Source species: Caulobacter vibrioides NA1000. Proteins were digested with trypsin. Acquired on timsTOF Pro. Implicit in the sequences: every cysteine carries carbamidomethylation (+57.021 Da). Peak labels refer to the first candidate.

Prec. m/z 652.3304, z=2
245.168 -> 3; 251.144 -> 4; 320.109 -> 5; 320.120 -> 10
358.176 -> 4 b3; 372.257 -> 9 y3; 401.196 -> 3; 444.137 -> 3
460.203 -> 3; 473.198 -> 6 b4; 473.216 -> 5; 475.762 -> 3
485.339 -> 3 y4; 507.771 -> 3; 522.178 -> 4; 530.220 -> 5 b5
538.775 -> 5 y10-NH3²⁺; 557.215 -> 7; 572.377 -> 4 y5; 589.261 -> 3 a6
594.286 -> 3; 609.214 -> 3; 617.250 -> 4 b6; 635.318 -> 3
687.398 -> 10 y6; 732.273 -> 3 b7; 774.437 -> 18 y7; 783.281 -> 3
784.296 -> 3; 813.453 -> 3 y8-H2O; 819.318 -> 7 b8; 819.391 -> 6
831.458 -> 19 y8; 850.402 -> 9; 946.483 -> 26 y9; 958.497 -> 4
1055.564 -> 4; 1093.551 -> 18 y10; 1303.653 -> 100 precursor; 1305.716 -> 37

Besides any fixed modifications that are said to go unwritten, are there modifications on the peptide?
Yes, namely cyclisation to pyroglutamate on the N-terminus.

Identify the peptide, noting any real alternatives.
[-17.0265]-QVFDGSDSLKPK, very strong, 99%

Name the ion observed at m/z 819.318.
The peak at m/z 819.318 comes from b8, that is, the first 8 residues (QVFDGSDS), charge 1+.

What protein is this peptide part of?
site-specific DNA-methyltransferase (adenine-specific) (CCNA_00869, A0A0H3C6H9), residues 142 to 153.

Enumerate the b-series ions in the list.
b3, b4, b5, b6, b7 and b8.